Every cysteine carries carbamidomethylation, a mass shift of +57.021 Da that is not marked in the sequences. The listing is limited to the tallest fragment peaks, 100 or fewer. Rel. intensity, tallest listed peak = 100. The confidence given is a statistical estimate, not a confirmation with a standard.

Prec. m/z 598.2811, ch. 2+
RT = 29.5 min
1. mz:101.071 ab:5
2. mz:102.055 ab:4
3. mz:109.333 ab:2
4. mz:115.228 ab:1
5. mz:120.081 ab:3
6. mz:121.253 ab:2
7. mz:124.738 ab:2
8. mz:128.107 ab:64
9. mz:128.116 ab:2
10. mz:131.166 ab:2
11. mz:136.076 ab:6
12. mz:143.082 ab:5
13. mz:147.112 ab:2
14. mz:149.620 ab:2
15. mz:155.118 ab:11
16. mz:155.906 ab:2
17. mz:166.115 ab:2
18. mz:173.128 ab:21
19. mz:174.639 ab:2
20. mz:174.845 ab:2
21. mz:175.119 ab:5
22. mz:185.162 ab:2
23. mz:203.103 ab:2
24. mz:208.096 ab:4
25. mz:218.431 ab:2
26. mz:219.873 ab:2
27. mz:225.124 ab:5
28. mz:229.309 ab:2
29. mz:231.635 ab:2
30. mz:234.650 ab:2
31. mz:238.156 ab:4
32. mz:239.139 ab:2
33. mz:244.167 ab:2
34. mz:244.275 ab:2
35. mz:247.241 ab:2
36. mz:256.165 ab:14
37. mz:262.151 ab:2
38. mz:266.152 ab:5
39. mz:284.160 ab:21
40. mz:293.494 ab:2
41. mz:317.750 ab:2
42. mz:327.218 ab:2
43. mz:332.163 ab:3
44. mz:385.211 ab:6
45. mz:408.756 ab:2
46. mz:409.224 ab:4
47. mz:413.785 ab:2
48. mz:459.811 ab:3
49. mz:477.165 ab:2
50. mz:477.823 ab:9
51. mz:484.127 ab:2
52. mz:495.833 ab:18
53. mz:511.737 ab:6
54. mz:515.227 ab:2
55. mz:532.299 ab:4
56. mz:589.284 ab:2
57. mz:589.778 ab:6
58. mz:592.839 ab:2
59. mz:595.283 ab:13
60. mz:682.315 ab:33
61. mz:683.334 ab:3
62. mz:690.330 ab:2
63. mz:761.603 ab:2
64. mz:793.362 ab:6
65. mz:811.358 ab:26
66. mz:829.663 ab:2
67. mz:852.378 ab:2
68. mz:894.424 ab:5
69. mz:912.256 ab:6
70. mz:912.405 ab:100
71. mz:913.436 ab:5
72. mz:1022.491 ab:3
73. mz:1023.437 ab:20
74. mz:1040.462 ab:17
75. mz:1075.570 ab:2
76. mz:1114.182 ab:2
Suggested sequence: [Acetyl]-LQTESGEFSR, very high, 99%
Molecular formula: C50H78N14O20
Mass error: -3.4 ppm
Backbone bonds with an ion: 8 of 9
Labelled peaks: 101.071 = imm(Q), 102.055 = imm(E), 120.081 = imm(F), 128.107 = a1, 175.119 = y1, 256.165 = a2, 262.151 = y2, 266.152 = b2-H2O, 284.160 = b2, 385.211 = b3, 409.224 = y3, 595.283 = y5, 682.315 = y6, 811.358 = y7, 912.405 = y8, 1023.437 = y9-NH3, 1040.462 = y9

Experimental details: The biological source of the sample is Homo sapiens. The enzyme used for digestion was trypsin. Peptides were fragmented with HCD.